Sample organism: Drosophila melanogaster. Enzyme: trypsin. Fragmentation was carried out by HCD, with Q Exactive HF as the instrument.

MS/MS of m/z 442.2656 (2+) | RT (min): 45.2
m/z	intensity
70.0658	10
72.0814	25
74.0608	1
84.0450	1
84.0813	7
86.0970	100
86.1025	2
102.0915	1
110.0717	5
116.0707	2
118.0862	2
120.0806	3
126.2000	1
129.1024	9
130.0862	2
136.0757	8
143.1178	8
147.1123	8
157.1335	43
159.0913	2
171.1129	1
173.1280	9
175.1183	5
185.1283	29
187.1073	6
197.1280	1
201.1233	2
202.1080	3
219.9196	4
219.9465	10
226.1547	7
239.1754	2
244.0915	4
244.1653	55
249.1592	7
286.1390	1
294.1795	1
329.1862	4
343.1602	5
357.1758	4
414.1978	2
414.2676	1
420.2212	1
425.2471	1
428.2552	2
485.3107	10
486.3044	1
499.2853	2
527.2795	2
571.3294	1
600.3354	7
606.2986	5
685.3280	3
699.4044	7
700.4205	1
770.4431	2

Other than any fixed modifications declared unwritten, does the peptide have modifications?
No, nothing to report.

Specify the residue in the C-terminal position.
That is lysine (K).

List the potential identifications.
LAVDAGIPK
Conf.: 0.99
Close rivals: none found

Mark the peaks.
y1 at 147.1123; y2 at 244.1653; y4 at 414.2676; y5 at 485.3107; y6 at 600.3354; y7 at 699.4044; y8 at 770.4431; b2 at 185.1283; b6 at 527.2795; y1-H2O at 129.1024; y1-NH3 at 130.0862; y2-H2O at 226.1547; a2 at 157.1335; a6 at 499.2853; int. AV-CO at 143.1178; int. AV at 171.1129; int. DAG at 244.0915; int. AVD at 286.1390; int. VDAG at 343.1602; int. AVDA at 357.1758; immonium P at 70.0658; immonium V at 72.0814; immonium K-NH3 at 84.0813; immonium L/I at 86.0970

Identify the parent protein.
Succinate-semialdehyde dehydrogenase (Ssadh, Q9VBP6), residues 216 to 224.

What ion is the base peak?
The m/z 86.0970 peak is immonium L/I, meaning the immonium ion of leucine or isoleucine.

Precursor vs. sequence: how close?
The calculated m/z comes out at 442.2660, for an error of -0.9 ppm.